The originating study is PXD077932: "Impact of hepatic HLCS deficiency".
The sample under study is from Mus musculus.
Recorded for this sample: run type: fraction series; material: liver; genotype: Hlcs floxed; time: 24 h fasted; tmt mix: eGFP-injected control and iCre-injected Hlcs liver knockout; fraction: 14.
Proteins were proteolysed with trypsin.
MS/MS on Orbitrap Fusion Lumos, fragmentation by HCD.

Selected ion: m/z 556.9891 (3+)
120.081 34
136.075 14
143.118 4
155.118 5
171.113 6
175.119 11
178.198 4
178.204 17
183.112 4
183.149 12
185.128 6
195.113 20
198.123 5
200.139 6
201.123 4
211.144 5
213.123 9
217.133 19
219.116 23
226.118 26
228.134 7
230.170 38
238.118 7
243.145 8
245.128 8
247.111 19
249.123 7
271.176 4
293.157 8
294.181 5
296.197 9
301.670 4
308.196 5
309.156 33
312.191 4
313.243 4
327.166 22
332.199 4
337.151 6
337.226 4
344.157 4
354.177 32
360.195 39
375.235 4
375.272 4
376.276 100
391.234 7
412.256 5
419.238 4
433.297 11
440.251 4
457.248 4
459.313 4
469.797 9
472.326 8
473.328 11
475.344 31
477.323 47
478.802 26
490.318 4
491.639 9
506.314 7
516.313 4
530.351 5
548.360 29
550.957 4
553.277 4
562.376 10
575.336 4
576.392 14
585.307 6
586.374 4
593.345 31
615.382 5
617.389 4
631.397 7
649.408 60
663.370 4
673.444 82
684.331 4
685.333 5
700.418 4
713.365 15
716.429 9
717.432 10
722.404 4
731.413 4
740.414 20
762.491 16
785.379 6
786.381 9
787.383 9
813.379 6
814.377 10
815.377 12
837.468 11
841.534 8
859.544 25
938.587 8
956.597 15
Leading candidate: M(ox)VIPQQPPLTATK(tmt)
Reliability: 99%
Alternative assignments: -
PTMs: oxidation on M1 and a TMT 6/10/11-plex tag on K13 | Chemical formula: C72[13C]4H130N17[15N]O21S | Species: Mus musculus | Residues whose order the peaks leave open: M1-V2
Labelled peaks: 376.276 (y1); 649.408 (y4); 477.323 (y2); 360.195 (b3); 230.170 (intact tag); 354.177 (internal PQQ); 548.360 (y3); 478.802 (y7++); 859.544 (y6); 219.116 (a2); 247.111 (b2); 762.491 (y5); 713.365 (b6); 956.597 (y7); 469.797 (y7-H2O++); 296.197 (b3-CH4SO); 938.587 (y7-H2O); 841.534 (y6-H2O); 631.397 (y4-H2O); 585.307 (b5); 308.196 (internal PPL); 530.351 (y3-H2O); 294.181 (internal PLT-H2O); 459.313 (y2-H2O); 183.112 (b2-CH4SO); 332.199 (a3); 312.191 (internal PLT); 457.248 (b4)